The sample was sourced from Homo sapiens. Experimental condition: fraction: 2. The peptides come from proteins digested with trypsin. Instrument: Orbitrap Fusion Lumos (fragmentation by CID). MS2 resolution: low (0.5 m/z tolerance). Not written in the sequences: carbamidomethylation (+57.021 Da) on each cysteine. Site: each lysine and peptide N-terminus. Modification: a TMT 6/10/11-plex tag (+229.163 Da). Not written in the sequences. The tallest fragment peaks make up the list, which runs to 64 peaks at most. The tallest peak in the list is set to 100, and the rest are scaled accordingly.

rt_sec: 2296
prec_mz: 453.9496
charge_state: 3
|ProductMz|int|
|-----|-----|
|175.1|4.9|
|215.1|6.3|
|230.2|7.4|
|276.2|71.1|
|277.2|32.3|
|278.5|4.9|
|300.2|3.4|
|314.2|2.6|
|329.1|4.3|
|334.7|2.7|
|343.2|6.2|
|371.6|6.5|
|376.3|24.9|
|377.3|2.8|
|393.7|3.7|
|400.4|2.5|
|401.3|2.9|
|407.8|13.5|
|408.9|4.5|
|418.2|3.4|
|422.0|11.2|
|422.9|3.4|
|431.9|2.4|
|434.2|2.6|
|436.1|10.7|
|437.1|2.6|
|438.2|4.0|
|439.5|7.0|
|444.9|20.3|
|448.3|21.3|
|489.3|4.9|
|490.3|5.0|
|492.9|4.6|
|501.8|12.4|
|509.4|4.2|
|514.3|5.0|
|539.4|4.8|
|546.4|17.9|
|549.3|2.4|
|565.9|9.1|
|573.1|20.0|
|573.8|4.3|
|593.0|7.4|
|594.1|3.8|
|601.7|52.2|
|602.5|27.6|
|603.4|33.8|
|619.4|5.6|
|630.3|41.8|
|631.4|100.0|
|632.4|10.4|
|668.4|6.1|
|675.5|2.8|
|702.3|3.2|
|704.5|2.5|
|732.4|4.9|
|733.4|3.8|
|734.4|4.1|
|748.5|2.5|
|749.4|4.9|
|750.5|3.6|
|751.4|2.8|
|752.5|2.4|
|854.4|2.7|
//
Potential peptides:
  IGREEGLK	good
Precursor error: -1.3 ppm | Matched intensity: 15% | Bonds covered: 6 of 7 | Neutral mass: 1358.827 Da | Order taken from the database: R3-E4
Interpreted peaks:
m/z 376.3: y1
m/z 377.3: y1 13C
m/z 400.4: b2
m/z 407.8: b5^2
m/z 436.1: b6^2
m/z 448.3: precursor-18^3
m/z 489.3: y2
m/z 509.4: y7^2
m/z 546.4: y3
m/z 675.5: y4